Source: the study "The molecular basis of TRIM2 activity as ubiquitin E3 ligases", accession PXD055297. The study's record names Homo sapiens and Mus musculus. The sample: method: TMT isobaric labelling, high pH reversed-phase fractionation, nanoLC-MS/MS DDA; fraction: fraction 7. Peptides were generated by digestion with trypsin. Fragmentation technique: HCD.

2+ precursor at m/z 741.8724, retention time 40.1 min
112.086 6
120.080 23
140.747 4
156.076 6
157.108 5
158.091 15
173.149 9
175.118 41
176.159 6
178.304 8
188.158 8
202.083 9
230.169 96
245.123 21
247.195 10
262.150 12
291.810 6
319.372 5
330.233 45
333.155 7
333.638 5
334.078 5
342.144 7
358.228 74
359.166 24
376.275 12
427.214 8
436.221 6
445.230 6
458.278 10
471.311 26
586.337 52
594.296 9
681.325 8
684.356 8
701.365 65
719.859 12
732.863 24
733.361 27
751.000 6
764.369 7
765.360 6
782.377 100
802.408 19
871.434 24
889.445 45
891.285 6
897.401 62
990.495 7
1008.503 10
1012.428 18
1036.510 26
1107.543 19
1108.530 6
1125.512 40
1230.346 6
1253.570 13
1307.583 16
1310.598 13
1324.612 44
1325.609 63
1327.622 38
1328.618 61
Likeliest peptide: (+229.16)-QLDDTSFANSR
Estimated confidence: 99%
Modified residues: a TMT 6/10/11-plex tag on the N-terminus | Molecular formula: C59[13C]4H100N17[15N]O23 | Error: -0.7 ppm | Explained intensity: 69% | Protein match: Fatty acid synthase (Fasn, P19096) | Residues: 1707-1717 | Protein's organism: Mus musculus | Order taken from the database: none
Explained peaks:
y7	782.377
tag ion	230.169
b1	358.228
b4	701.365
y8	897.401
b3	586.337
b6	889.445
a1	330.233
y1	175.118
y10	1125.512
precursor-NH3^2+	733.361
b7	1036.510
b2	471.311
y3-NH3	359.166
b6-H2O	871.434
precursor-H2O^2+	732.863
immonium F	120.080
y2-NH3	245.123
b8	1107.543
b5	802.408
y9	1012.428
y1-NH3	158.091
y2	262.150
y5	594.296
int(NS)	202.083
y6	681.325
y7-H2O	764.369
int(FAN)	333.155
immonium R-NH3	112.086
y1-H2O	157.108